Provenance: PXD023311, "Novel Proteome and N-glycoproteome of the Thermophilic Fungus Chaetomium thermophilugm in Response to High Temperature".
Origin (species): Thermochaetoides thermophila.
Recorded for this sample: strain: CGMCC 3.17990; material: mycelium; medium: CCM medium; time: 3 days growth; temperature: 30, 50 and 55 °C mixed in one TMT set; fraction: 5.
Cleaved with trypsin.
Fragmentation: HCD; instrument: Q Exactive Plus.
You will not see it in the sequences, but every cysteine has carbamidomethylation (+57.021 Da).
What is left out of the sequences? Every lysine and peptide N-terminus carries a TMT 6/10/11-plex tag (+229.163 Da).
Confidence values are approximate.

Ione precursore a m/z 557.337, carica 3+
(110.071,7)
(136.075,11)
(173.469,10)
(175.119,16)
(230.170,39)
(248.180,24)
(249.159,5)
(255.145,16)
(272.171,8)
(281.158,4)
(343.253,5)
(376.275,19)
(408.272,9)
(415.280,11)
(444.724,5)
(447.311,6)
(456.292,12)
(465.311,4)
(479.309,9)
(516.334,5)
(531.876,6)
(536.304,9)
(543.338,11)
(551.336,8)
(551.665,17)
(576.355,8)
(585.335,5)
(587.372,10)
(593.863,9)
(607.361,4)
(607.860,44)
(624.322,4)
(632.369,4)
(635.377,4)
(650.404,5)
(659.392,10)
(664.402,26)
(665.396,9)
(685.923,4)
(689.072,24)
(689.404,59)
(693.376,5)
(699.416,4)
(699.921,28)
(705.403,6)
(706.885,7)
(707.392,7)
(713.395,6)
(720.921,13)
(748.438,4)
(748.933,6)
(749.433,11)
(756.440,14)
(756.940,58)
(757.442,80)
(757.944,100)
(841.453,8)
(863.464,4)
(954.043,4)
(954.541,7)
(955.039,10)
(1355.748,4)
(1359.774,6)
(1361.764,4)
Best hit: LKEQQELAPR
Estimated confidence: confident, 99%
Mods: only the fixed ones
Formula: C68[13C]8H130N18[15N]2O21
Bond coverage: 8 of 9
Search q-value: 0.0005
Taxon: Chaetomium thermophilum
Order not shown by the fragments: K2-E3
Assignments:
ion	m/z
y1+	175.119
intact tag	230.170
y2-NH3+	255.145
y2+	272.171
y7+++	281.158
b1+	343.253
b3++	415.280
y4+	456.292
b4++	479.309
b5++	543.338
precursor-H2O+++	551.336
precursor-NH3+++	551.665
y5+	585.335
b6++	607.860
b7++	664.402
b8++	699.921
y6+	713.395
y7+	841.453